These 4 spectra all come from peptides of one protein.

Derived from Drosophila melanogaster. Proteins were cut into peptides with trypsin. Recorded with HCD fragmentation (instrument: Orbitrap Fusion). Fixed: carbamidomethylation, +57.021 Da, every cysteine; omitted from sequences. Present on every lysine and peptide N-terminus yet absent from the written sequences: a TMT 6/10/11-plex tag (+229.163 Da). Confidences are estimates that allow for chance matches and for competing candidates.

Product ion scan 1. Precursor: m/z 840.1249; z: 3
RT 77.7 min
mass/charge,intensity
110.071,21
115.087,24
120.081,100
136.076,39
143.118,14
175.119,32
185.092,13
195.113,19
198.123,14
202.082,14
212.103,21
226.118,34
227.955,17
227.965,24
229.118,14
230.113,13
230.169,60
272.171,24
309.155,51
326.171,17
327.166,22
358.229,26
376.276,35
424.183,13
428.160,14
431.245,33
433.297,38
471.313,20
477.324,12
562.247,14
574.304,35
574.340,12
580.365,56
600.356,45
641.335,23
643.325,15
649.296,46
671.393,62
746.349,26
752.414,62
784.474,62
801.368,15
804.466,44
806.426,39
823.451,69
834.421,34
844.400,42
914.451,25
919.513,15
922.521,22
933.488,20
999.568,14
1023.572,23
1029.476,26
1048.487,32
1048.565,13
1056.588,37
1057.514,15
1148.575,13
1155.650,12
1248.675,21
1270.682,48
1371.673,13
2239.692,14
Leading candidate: QLEAISQGVDPQTVAGDFGK
Est. probability: 0.99
Peaks accounted for: 120.08 = Imm-F, 823.45 = y6, 784.47 = b5, 671.39 = b4, 752.41 = y5, 230.17 = cleaved tag, 580.37 = y3, 309.16 = int PQT-H2O, 1270.68 = b10, 600.36 = b3, 806.43 = y6-NH3, 433.30 = y2, 1056.59 = b8, 376.28 = y1, 226.12 = int PQ, 358.23 = b1, 1023.57 = y8, 327.17 = int PQT, 922.52 = y7, 212.10 = int QT-H2O, 1248.68 = y10, 471.31 = b2, 198.12 = int PQ-CO, 999.57 = b7, 230.11 = int QT, 1155.65 = b9

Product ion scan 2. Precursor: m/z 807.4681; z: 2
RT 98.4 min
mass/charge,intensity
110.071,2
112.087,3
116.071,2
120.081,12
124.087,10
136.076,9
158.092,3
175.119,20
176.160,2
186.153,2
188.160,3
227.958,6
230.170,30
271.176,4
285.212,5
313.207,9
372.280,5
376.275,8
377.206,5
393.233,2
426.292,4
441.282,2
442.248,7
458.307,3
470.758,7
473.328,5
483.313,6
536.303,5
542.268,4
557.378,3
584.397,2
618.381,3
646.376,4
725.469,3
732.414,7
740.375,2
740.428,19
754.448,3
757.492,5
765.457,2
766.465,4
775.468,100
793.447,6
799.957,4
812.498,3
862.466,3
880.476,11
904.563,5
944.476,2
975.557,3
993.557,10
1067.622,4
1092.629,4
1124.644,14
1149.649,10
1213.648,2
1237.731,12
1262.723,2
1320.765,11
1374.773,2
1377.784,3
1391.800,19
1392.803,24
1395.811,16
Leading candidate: M[Oxidation]LGYFSLVGLLR
Est. probability: 0.99
Peaks accounted for: 775.47 = prec-CH4SO++, 230.17 = cleaved tag, 175.12 = y1, 1124.64 = y10, 1237.73 = y11, 120.08 = Imm-F, 880.48 = b6-CH4SO, 993.56 = b7-CH4SO, 1149.65 = b9-CH4SO, 136.08 = Imm-Y, 483.31 = b3-CH4SO, 793.45 = b5-CH4SO, 377.21 = b1, 757.49 = y7, 904.56 = y8, 1067.62 = y9, 271.18 = y2-NH3, 1092.63 = b8-CH4SO, 426.29 = b2-CH4SO, 646.38 = b4-CH4SO, 158.09 = y1-NH3, 557.38 = y5, 112.09 = Imm-R-NH3, 458.31 = y4, 944.48 = b6, 1213.65 = b9, 441.28 = y4-NH3

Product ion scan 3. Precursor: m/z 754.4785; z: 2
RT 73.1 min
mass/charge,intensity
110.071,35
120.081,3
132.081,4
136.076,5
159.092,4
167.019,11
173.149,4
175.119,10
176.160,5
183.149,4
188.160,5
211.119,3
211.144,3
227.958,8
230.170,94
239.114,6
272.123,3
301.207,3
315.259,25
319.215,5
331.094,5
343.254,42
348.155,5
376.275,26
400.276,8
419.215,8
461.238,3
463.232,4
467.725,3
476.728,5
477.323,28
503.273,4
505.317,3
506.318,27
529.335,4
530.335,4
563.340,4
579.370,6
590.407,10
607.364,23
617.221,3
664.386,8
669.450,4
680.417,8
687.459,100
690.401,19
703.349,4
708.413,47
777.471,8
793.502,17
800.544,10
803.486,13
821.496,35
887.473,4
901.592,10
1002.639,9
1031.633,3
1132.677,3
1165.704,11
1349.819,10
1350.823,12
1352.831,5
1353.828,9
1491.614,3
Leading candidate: LYTTLPLTK
Est. probability: 0.99
Peaks accounted for: 687.46 = y4, 230.17 = cleaved tag, 708.41 = b4, 343.25 = b1, 821.50 = b5, 477.32 = y2, 506.32 = b2, 376.28 = y1, 315.26 = a1, 607.36 = b3, 690.40 = b4-H2O, 793.50 = a5, 803.49 = b5-H2O, 1165.70 = y8, 800.54 = y5, 901.59 = y6, 590.41 = y3, 1002.64 = y7, 680.42 = a4, 579.37 = a3, 136.08 = Imm-Y, 183.15 = int LP-CO, 669.45 = y4-H2O, 1132.68 = b8, 1031.63 = b7, 211.14 = int LP

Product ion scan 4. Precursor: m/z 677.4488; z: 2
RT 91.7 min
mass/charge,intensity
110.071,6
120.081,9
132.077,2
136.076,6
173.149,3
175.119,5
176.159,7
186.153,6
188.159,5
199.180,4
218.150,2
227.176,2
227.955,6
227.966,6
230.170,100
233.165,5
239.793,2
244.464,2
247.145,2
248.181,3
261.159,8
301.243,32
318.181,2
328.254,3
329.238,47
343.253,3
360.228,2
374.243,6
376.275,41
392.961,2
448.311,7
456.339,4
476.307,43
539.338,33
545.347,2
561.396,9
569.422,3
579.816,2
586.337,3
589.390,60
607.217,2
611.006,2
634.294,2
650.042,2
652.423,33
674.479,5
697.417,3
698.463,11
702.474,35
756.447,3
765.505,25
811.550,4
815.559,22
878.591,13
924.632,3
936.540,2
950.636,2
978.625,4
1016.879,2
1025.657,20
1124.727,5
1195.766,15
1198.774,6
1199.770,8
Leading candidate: VFLILYK
Est. probability: 0.99
Peaks accounted for: 230.17 = cleaved tag, 589.39 = b3, 329.24 = b1, 476.31 = b2, 376.28 = y1, 702.47 = b4, 652.42 = y3, 539.34 = y2, 301.24 = a1, 765.51 = y4, 815.56 = b5, 1025.66 = y6, 878.59 = y5, 120.08 = Imm-F, 561.40 = a3, 261.16 = int FL, 448.31 = a2, 374.24 = int FLI, 136.08 = Imm-Y, 233.17 = int FL-CO, 674.48 = a4, 978.63 = b6, 199.18 = int LI-CO, 227.18 = int LI

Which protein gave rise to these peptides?
Eukaryotic translation initiation factor 3 subunit L (eIF3l, Q9VTU4).

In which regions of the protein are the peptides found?
VFLILYK (97-103), QLEAISQGVDPQTVAGDFGK (214-233), MLGYFSLVGLLR (239-250), LYTTLPLTK (438-446).

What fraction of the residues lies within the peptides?
Out of 539 residues, 48; that is 9%.